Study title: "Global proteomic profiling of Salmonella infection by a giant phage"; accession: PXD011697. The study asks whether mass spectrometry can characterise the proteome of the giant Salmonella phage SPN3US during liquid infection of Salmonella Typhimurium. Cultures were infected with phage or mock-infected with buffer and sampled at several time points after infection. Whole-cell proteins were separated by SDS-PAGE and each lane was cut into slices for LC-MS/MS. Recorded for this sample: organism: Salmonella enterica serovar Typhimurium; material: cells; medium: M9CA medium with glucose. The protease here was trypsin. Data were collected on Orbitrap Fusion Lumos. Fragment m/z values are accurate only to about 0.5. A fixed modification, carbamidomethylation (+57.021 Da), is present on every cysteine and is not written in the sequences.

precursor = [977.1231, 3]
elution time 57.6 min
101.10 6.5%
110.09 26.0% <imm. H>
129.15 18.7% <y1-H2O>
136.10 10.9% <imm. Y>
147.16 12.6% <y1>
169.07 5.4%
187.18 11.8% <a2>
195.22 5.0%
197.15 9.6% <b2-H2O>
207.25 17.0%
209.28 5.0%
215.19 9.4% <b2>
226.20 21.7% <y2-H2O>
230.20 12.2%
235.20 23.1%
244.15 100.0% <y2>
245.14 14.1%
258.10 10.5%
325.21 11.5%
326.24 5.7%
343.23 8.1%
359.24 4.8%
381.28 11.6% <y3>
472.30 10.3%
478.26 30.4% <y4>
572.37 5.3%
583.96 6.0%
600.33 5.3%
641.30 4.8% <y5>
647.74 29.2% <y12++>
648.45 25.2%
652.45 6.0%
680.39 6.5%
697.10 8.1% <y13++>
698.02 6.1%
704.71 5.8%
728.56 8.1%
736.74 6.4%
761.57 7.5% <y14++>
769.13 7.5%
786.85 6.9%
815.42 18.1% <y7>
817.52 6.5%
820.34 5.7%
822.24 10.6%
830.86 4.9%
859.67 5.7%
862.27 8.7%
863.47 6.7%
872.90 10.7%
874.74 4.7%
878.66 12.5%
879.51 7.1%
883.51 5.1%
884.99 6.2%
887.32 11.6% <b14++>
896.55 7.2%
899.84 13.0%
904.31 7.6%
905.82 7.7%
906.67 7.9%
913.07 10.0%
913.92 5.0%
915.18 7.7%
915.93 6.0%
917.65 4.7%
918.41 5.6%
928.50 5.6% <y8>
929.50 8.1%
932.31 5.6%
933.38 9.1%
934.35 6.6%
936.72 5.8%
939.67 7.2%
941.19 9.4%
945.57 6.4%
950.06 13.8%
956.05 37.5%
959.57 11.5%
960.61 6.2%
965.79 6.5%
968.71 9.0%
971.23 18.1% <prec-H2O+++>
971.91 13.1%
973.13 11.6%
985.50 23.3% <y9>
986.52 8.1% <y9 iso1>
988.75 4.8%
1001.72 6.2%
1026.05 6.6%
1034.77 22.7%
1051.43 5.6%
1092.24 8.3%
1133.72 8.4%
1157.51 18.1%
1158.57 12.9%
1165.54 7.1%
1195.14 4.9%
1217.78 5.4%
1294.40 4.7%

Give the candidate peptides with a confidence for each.
1. LTEEQM[Oxidation]DNFRQEVHGNGLSSYPHPK (confident, 98%)

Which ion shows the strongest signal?
m/z 244.15 is due to y2, that is, the last 2 residues (PK), charge 1+.

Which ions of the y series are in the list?
y1, y2, y3, y4, y5, y7, y8, y9, y12, y13 and y14.